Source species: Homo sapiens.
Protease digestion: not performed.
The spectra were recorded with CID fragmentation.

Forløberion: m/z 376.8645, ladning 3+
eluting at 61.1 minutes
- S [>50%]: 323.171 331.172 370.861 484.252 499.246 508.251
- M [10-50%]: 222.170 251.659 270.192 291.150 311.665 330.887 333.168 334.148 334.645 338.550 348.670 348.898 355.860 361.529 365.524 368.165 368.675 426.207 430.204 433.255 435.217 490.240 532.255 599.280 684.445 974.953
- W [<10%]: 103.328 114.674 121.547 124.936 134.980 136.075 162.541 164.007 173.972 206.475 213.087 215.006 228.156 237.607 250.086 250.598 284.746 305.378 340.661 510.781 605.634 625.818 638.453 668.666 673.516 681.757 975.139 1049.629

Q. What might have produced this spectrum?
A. IRYPDSHQL [99%]

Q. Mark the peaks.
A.
136.075 → immonium Y
213.087 → internal-PD
270.192 → b2
323.171 → b5^2
348.670 → y6^2
370.861 → p-H2O^3
426.207 → b7-H2O^2
430.204 → y7^2
433.255 → b3
435.217 → b7^2
484.252 → y4
490.240 → b8-H2O^2
499.246 → b8^2
508.251 → y8^2
532.255 → internal-RYPD
599.280 → y5